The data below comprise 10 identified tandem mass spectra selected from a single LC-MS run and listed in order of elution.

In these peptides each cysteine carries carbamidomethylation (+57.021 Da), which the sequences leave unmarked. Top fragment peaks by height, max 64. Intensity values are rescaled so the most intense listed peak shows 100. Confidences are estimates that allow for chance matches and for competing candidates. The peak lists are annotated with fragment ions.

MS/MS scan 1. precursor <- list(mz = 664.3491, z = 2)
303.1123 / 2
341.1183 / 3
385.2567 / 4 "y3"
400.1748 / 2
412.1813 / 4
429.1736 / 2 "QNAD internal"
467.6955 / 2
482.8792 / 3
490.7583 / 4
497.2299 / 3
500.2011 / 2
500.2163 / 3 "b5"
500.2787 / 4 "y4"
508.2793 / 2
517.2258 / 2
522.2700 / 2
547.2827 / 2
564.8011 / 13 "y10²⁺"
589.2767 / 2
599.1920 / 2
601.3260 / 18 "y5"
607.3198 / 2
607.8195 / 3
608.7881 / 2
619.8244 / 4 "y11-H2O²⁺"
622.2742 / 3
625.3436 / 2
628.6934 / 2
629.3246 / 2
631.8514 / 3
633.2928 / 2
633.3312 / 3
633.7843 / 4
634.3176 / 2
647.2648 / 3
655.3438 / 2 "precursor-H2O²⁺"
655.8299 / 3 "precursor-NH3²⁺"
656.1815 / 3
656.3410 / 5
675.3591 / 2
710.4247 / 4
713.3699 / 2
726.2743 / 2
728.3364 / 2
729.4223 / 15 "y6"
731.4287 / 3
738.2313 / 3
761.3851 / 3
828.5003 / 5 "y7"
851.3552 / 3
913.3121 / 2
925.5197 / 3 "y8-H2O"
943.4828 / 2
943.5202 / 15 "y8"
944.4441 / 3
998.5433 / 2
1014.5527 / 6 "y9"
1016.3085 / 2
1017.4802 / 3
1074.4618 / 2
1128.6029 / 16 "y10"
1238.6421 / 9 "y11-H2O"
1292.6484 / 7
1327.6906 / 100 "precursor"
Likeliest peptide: AQNADVKTDIPR
How sure: very strong
Lower-ranked matches: none close
Error: -4.2 ppm; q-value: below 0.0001; Protein: Chorismate synthase (aroC, P63610); Organism: Escherichia coli; Observed mass: 1326.684 Da

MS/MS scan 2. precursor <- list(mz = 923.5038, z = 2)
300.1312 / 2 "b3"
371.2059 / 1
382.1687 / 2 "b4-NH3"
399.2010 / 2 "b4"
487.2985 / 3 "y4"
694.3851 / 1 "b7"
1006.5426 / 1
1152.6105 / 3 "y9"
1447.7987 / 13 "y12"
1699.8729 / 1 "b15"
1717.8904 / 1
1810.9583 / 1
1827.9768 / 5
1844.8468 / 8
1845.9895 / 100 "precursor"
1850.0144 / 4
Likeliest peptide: GQNVPVVFFNKEPSRK
How sure: strong
Lower-ranked matches: none close
Error: +1.8 ppm; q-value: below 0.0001; Protein: D-galactose/methyl-galactoside binding periplasmic protein MglB (mglB, P0AEE5); Organism: Escherichia coli; Observed mass: 1844.993 Da

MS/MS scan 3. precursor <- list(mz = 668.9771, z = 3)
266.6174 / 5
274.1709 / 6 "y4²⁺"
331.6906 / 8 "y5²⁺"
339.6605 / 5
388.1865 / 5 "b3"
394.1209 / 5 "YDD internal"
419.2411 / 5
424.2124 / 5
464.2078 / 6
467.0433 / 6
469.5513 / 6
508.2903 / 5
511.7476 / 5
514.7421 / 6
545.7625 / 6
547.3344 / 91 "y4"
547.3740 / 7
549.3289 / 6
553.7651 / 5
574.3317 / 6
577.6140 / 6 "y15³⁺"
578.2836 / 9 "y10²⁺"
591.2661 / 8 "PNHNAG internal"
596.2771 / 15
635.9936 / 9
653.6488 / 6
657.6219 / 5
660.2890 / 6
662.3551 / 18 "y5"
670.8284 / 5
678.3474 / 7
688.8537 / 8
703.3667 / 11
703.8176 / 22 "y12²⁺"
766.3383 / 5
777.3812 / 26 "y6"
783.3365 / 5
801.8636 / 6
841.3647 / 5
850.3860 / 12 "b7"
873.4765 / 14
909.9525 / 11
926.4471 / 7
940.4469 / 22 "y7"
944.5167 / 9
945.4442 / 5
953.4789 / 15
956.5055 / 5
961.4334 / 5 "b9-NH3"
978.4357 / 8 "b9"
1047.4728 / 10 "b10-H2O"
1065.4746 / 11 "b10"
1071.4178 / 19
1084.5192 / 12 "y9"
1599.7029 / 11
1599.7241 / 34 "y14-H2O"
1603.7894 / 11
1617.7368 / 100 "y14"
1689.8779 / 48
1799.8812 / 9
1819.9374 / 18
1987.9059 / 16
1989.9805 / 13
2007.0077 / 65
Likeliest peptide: [Gln->pyro-Glu]-QYLPNHNAGSYDDPRFK
How sure: very strong
Lower-ranked matches: none close
Error: -1.6 ppm; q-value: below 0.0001; Protein: Polyamine aminopropyltransferase (speE, P66834); Organism: Escherichia coli; Observed mass: 2003.909 Da
Likely interfering peptide: TSEGFFRTHAGIEQAISR (3+, m/z 669.67): 574.33 y5, 873.48 y8, 944.52 y9, 1689.88 y15

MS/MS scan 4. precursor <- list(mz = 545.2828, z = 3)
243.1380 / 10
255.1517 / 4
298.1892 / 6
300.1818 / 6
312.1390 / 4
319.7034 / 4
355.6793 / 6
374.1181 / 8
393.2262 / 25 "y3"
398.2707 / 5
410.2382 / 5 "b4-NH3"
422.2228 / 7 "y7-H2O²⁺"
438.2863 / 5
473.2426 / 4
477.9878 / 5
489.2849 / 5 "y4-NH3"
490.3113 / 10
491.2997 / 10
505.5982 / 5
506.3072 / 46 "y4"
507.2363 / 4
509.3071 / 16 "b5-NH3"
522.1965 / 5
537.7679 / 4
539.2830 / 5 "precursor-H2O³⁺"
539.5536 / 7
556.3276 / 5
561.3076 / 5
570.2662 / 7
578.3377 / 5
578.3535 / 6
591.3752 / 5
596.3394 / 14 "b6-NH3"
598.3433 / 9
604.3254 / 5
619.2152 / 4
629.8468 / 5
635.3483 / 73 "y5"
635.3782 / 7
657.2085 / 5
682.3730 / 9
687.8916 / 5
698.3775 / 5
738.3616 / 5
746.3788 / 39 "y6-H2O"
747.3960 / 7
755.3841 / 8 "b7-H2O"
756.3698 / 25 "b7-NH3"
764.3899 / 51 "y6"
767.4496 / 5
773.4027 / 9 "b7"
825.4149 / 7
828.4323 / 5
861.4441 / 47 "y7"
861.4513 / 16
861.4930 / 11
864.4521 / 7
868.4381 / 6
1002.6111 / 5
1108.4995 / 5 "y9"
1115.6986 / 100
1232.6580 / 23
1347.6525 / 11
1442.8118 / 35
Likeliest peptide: QGLKVSCPEEIAFR
How sure: strong
Lower-ranked matches: none close
Error: -1.7 ppm; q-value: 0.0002; Protein: Glucose-1-phosphate thymidylyltransferase 1 (rfbA, P37744); Organism: Escherichia coli; Observed mass: 1632.827 Da

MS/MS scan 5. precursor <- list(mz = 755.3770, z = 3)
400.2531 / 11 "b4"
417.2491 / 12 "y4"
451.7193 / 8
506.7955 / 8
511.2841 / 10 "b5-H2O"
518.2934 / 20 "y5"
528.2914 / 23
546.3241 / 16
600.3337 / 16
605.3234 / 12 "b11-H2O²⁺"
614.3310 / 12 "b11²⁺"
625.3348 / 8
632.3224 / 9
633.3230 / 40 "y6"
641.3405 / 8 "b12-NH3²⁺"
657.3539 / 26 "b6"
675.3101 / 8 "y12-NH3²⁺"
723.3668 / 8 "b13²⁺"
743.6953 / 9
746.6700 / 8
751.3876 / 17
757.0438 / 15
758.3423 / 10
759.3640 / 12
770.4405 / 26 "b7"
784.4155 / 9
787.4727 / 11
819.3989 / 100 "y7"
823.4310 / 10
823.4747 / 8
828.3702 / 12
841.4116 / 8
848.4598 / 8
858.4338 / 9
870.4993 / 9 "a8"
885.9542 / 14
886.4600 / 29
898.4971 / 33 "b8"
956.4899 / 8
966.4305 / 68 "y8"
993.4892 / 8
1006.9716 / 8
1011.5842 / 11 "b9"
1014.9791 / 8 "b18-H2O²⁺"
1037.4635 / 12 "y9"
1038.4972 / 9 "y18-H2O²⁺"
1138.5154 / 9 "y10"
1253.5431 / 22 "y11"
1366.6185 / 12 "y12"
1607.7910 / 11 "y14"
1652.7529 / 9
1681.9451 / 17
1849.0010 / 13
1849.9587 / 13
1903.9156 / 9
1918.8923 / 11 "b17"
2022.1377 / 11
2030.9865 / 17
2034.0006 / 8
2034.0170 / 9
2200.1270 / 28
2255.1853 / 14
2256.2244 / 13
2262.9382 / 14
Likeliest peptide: GIKTEQLQLDTAM[Oxidation]WDTAQAK
How sure: very strong
Lower-ranked matches: none close
Error: -2.8 ppm; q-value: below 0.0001; Protein: D-galactose/methyl-galactoside binding periplasmic protein MglB (mglB, P0AEE5); Organism: Escherichia coli; Observed mass: 2263.109 Da

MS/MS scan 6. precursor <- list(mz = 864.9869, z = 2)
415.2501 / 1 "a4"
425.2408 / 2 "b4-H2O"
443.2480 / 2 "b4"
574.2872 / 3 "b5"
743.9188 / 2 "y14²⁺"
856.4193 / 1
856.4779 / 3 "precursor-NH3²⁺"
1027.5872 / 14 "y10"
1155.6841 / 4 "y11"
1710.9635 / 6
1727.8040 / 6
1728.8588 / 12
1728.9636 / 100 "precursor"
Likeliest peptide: EISLMKPGSLLINASR
How sure: strong
Lower-ranked matches: none close
Error: -0.7 ppm; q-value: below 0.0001; Protein: D-3-phosphoglycerate dehydrogenase (serA, P0A9T2); Organism: Escherichia coli; Observed mass: 1727.959 Da

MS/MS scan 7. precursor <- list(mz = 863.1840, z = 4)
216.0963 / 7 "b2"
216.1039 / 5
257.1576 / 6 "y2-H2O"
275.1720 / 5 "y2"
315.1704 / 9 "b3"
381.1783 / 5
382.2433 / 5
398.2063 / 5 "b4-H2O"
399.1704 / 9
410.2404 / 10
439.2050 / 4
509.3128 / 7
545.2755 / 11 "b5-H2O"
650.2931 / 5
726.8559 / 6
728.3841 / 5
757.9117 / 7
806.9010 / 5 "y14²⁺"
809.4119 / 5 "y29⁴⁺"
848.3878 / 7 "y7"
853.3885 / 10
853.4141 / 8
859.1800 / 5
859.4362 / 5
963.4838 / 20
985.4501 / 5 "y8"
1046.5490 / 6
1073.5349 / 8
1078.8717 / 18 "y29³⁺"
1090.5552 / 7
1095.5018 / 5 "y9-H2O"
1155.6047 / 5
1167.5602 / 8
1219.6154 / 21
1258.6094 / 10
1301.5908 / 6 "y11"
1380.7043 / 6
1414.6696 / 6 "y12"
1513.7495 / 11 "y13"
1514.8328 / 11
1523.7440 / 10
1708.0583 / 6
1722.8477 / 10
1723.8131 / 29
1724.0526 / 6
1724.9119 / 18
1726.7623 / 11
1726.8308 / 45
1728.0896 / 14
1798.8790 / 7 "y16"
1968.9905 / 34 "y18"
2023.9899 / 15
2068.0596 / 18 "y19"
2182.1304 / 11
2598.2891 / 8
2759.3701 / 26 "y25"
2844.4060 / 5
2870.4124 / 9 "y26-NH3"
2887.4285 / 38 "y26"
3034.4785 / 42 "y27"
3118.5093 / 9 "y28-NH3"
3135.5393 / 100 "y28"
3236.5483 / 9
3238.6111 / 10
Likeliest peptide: SQVTFQYDDGKIVGIDAVVLSTQHSEEIDQK
How sure: very strong
Lower-ranked matches: none close
Error: +2.1 ppm; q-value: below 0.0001; Protein: S-adenosylmethionine synthase (metK, P0A819); Organism: Escherichia coli; Observed mass: 3448.707 Da

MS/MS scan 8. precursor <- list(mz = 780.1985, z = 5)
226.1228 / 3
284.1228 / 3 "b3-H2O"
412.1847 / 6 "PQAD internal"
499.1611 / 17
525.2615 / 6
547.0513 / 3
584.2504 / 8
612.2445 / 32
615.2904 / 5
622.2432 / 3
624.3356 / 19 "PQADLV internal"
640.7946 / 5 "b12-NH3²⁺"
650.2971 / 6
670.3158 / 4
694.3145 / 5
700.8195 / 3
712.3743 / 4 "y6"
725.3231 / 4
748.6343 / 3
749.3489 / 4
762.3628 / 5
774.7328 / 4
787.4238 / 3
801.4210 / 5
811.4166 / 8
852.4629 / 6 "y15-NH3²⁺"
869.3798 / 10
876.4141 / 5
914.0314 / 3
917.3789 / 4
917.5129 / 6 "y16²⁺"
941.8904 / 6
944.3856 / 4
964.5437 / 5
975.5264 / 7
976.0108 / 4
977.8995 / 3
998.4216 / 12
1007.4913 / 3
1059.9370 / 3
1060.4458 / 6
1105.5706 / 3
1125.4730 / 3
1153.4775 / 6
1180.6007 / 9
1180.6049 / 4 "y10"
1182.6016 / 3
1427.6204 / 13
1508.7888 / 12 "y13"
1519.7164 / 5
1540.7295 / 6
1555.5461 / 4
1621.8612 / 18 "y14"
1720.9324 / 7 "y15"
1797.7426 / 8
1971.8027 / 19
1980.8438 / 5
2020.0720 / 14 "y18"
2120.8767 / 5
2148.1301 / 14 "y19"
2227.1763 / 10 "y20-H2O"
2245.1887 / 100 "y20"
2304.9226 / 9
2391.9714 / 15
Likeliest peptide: ATENGFKVGTYEELIPQADLVINLTPDKQHSDVVR
How sure: strong
Lower-ranked matches: none close
Error: -10.1 ppm; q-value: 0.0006; Protein: Ketol-acid reductoisomerase (NADP(+)) (ilvC, P05793); Organism: Escherichia coli; Observed mass: 3895.956 Da

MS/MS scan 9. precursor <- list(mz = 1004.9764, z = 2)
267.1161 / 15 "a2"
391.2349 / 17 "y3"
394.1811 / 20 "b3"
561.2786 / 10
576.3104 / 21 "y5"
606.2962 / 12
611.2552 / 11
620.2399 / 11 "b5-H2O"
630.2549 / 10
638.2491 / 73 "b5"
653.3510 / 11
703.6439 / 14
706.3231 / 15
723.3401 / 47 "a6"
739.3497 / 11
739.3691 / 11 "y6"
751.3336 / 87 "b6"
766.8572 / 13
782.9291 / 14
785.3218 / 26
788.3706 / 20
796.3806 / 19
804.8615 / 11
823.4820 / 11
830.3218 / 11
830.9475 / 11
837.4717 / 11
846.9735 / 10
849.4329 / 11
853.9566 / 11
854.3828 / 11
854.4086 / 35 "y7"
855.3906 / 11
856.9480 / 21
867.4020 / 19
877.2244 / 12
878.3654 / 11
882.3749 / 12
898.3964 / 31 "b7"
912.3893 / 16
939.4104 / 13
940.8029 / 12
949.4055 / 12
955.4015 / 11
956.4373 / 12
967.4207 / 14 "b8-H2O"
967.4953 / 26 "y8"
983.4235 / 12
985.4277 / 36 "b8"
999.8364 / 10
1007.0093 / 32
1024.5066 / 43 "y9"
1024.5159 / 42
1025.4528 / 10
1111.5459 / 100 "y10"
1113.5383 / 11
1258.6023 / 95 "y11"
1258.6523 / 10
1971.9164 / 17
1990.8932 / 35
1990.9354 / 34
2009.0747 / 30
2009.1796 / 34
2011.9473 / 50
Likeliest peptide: MYVDEIFSGLDYANFPK
How sure: strong
Lower-ranked matches: none close
Error: +4.7 ppm; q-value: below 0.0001; Protein: GTP cyclohydrolase 1 (folE, P0A6T7); Organism: Escherichia coli; Observed mass: 2007.938 Da

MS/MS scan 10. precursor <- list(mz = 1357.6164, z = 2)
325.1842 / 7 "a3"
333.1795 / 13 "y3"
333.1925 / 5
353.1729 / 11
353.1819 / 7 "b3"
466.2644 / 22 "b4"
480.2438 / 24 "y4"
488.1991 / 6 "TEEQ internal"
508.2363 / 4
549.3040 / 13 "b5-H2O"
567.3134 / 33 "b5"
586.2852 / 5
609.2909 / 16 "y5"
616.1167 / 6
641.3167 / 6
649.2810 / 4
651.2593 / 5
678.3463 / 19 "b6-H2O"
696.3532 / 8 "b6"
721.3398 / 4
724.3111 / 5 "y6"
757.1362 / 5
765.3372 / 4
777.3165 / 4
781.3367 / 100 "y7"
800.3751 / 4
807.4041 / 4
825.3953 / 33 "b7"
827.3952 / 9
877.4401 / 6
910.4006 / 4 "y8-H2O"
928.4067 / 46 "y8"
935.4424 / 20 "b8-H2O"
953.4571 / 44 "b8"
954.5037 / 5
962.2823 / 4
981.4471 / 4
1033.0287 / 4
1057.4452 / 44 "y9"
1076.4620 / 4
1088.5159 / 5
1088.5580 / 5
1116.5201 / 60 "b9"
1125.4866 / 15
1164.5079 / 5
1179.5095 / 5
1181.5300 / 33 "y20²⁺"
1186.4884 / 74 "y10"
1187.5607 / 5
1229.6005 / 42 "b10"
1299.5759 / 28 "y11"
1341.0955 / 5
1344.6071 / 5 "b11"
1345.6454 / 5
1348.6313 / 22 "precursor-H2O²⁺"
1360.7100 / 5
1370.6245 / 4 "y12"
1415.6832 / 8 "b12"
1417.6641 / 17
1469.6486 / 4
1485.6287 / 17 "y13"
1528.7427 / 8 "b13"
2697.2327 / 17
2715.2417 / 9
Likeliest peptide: [Gln->pyro-Glu]-QQILTEEQYLDALEEFGDEFDAK
How sure: very strong
Lower-ranked matches: none close
Error: -3.7 ppm; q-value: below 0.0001; Protein: DNA-directed RNA polymerase subunit beta' (rpoC, P0A8T8); Organism: Escherichia coli; Observed mass: 2713.218 Da

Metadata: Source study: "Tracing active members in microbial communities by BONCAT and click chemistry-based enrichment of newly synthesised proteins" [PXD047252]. The study's record names Saccharomyces cerevisiae and Escherichia coli str. K-12 substr. W3110. Protease: trypsin. The mass spectrometer used for acquisition was Bruker Daltonics timsTOF series.